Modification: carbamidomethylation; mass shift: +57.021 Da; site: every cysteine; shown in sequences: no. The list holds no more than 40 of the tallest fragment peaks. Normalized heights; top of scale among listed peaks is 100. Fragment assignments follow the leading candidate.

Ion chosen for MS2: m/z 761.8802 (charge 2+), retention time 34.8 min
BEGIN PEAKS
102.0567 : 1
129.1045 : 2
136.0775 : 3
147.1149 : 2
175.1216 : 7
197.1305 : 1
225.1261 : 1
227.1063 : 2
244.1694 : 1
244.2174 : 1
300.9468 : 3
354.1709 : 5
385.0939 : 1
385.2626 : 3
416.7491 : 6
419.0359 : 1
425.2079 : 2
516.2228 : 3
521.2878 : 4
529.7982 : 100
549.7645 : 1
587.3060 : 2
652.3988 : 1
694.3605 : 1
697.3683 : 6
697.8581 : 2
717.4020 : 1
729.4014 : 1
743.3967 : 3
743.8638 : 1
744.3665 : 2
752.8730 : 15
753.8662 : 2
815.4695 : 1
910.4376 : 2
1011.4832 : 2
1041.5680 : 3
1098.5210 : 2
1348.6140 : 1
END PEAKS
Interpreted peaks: 175.1216: y1 +R; 385.2626: y3 +PI; 416.7491: y7++; 529.7982: y9++ +PE; 587.3060: y10++ +D; 652.3988: y6-NH3; 815.4695: y7-NH3; 1041.5680: y9-NH3; 521.2878: y9-NH3++; 102.0567: a1; 752.8730: precursor-H2O++; 227.1063: int. PE; 136.0775: Y immonium
Best candidate: EGYDPEYGARPIR
Probability: 0.90
Mods: none
Chemical formula: C67H99N19O22
Calculated monoisotopic mass: 1521.7212 Da
Error: +16.2 ppm
Backbone bonds with an ion: 5 of 12
Observed mass: 1521.746 Da
Order not fixed by the main ion series: E1-Y3, P5-E6, Y7-R10, P11-I12

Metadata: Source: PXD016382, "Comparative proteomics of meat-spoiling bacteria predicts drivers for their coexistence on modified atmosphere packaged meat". Experimental condition: material: bacterial cells; medium: meat simulation medium; time: exponential growth phase. Cleaved with trypsin. Tandem mass spectra were obtained on Q Exactive HF-X by means of HCD fragmentation.